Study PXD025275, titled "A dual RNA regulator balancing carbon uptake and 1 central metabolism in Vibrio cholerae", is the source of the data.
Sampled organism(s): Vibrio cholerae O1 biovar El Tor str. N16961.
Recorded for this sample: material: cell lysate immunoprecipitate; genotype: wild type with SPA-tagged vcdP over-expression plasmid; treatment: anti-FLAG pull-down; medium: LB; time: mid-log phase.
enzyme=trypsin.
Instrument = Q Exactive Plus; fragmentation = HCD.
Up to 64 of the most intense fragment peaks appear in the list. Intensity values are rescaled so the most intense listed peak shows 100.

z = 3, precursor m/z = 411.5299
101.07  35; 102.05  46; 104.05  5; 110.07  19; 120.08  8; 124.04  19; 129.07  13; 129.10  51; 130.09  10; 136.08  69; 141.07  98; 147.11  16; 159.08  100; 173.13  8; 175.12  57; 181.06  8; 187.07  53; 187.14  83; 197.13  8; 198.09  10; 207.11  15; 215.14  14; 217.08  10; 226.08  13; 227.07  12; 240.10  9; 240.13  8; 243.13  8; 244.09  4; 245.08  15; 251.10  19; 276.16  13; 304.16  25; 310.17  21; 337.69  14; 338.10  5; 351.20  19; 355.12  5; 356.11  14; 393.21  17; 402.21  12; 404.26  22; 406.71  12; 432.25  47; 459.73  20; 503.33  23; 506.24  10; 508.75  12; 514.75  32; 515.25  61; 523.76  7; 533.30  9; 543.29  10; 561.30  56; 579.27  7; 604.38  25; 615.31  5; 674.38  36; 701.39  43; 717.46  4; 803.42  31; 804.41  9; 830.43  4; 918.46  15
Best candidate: GEQDELEKER
Estimated probability: 99%
Mods: none | Formula: C49H81N15O22 | Mass error: -0.2 ppm | Bond coverage: 8 of 9 | Protein: DNA topoisomerase 4 subunit A (parC, Q9KPE0) | Location: 440-449
Annotated peaks: 101.07 Imm-Q, 102.05 Imm-E, 159.08 a2, 175.12 y1, 187.07 b2, 215.14 int(EL-CO), 217.08 int(DE-CO), 227.07 int(DE-H2O), 243.13 int(EL), 244.09 int(QD), 245.08 int(DE), 304.16 y2, 337.69 y5++, 393.21 y6-H2O++, 402.21 y6++, 432.25 y3, 459.73 y7++, 514.75 y8-H2O++, 515.25 y8-NH3++, 523.76 y8++, 543.29 y4-H2O, 561.30 y4, 579.27 y9-H2O++, 674.38 y5, 803.42 y6